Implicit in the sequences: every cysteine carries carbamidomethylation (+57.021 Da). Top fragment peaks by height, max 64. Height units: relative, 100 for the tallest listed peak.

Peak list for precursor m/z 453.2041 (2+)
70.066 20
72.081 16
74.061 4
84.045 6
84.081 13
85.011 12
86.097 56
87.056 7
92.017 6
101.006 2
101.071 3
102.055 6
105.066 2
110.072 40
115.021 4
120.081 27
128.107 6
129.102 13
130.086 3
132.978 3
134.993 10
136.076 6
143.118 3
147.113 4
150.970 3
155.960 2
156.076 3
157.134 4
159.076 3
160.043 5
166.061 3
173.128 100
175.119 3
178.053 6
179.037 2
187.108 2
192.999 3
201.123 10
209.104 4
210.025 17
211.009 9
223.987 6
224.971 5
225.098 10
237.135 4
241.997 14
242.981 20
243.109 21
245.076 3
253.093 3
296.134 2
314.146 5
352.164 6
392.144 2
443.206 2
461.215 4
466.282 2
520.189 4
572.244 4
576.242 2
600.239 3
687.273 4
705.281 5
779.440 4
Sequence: SIEDFAHS
ID confidence: strong, 85%
Calculated monoisotopic mass: 904.3927 Da
Mass error: +1.1 ppm
Bond coverage: 5 of 7
Protein match: Isocitrate dehydrogenase [NADP] cytoplasmic (IDH1, O75874)
Position in protein: 188-195
Organism: Homo sapiens
Observed mass: 904.394 Da
Order not fixed by the main ion series: S1-I2, H7-S8
Peak labels:
70.066 20 unknown
72.081 16 unknown
74.061 4 unknown
84.045 6 immonium E-H2O
84.081 13 unknown
85.011 12 unknown
86.097 56 immonium L/I
87.056 7 unknown
92.017 6 unknown
101.006 2 unknown
101.071 3 unknown
102.055 6 immonium E
105.066 2 unknown
110.072 40 immonium H
115.021 4 unknown
120.081 27 immonium F
128.107 6 unknown
129.102 13 unknown
130.086 3 unknown
132.978 3 unknown
134.993 10 unknown
136.076 6 unknown
143.118 3 unknown
147.113 4 unknown
150.970 3 unknown
155.960 2 unknown
156.076 3 unknown
157.134 4 unknown
159.076 3 unknown
160.043 5 unknown
166.061 3 unknown
173.128 100 a2
175.119 3 unknown
178.053 6 unknown
179.037 2 unknown
187.108 2 unknown
192.999 3 unknown
201.123 10 b2
209.104 4 int. AH
210.025 17 unknown
211.009 9 unknown
223.987 6 unknown
224.971 5 unknown
225.098 10 y2-H2O
237.135 4 unknown
241.997 14 unknown
242.981 20 unknown
243.109 21 y2
245.076 3 int. ED
253.093 3 unknown
296.134 2 y3-H2O
314.146 5 y3
352.164 6 unknown
392.144 2 int. EDF
443.206 2 y4-H2O
461.215 4 y4
466.282 2 unknown
520.189 4 unknown
572.244 4 unknown
576.242 2 y5
600.239 3 unknown
687.273 4 y6-H2O
705.281 5 y6
779.440 4 unknown

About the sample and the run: Material from Homo sapiens was analysed. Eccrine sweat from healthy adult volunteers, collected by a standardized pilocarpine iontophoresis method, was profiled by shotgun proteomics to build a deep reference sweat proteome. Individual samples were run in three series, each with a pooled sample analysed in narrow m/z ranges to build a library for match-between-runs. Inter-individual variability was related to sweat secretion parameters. Sample conditions: material: eccrine sweat; clinical group: healthy. The peptides come from proteins digested with trypsin. Spectra were acquired on Q Exactive Plus. Charge deconvolution was applied to those fragments whose charge was readable.